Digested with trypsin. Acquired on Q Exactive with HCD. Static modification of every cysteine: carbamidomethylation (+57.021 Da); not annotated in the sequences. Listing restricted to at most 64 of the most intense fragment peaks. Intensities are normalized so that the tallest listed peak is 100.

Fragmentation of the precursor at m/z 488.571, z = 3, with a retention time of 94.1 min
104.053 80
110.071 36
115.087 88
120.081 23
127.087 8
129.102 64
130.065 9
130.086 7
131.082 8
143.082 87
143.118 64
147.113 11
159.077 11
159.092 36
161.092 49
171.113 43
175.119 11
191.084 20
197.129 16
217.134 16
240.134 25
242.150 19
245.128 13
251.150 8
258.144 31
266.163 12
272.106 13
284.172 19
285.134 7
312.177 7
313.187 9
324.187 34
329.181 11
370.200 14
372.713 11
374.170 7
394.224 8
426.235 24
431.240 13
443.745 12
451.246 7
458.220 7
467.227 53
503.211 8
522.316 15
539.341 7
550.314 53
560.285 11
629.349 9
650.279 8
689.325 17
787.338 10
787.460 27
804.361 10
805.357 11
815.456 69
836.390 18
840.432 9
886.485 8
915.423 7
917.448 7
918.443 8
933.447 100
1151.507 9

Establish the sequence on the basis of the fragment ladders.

Precursor neutral mass is 1462.691 Da (m/z 488.571, charge state 3+).

In the y series, reading runs from the C-terminus and begins at water plus a proton (19.018):
y1 147.113: +128.095 = K
y2 284.172: +137.059 = H
y3 431.240: +147.068 = F
y4 560.285: +129.045 = E
y5 689.325: +129.040 = E
y6 836.390: +147.065 = F
y7 933.447: +97.057 = P
Beyond the last y ion, up to the whole peptide (MH+): 530.25 = an open gap

From a start of one proton (1.007), the b ions read from the N-terminal end:
b2 143.082: +142.075 = a mass that would fit A + A
b3 242.150: +99.068 = V
b4 313.187: +71.037 = A

Across the two ladders, b 313.187 to the complement of y 933.447: 218.07 = perhaps A + M(+15.99), or M + S (order unknown)

From these steps alone: [142.075 Da]VA[218.07 Da]PFEEFHK.

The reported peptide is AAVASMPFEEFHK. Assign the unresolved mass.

AA weighs 142.074, for the gap of 142.075.
SM weighs 218.073, for the gap of 218.07.
The whole peptide comes to 1462.691 Da, against 1462.691 measured.

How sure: firm, 99%
Assignments: y7+ 933.447 | a2+ 115.087 | b2+ 143.082 | immonium M 104.053 | internal AV-CO 143.118 | y1-H2O+ 129.102 | y7++ 467.227 | internal AV 171.113 | immonium H 110.071 | internal VAS 258.144 | internal VAS-H2O 240.134 | immonium F 120.081 | b3+ 242.150 | y2+ 284.172 | y6+ 836.390 | y5+ 689.325 | internal PF-CO 217.134 | y3+ 431.240 | internal PF 245.128 | y2-H2O+ 266.163 | internal AS 159.077 | internal AVAS 329.181 | y4+ 560.285 | y1+ 147.113 | internal PFEEFH 787.338 | b4+ 313.187 | internal PFEEF 650.279 | internal PFEE 503.211 | internal AS-CO 131.082 | y7-H2O++ 458.220 | internal FH 285.134 | y1-NH3+ 130.086 | internal PFE 374.170